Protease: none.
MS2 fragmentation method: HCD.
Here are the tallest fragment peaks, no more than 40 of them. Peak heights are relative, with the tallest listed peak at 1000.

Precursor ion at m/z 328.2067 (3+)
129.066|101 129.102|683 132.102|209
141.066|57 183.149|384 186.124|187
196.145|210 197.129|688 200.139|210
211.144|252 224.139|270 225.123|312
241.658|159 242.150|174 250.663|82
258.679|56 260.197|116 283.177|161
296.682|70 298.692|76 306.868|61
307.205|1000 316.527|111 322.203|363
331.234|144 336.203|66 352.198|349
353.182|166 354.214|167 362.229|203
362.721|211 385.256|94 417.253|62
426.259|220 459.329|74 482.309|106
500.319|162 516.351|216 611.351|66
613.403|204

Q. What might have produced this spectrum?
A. QLQPGKAKL
Estimated probability: 0.99
Lower-ranked matches: none found

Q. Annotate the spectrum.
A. y1 at 132.102, y2 at 260.197, y3 at 331.234, y4 at 459.329, y5 at 516.351, y5++ at 258.679, y6 at 613.403, y6++ at 307.205, b2 at 242.150, b8++ at 426.259, y6-NH3++ at 298.692, y7-NH3++ at 362.721, b2-H2O at 224.139, b2-NH3 at 225.123, b3-H2O at 352.198, b3-NH3 at 353.182, b8-H2O++ at 417.253, precursor-H2O+++ at 322.203, GK internal at 186.124, KA internal at 200.139, PGK internal at 283.177, PGKA internal at 354.214, GKAK internal at 385.256, PGKAK internal at 482.309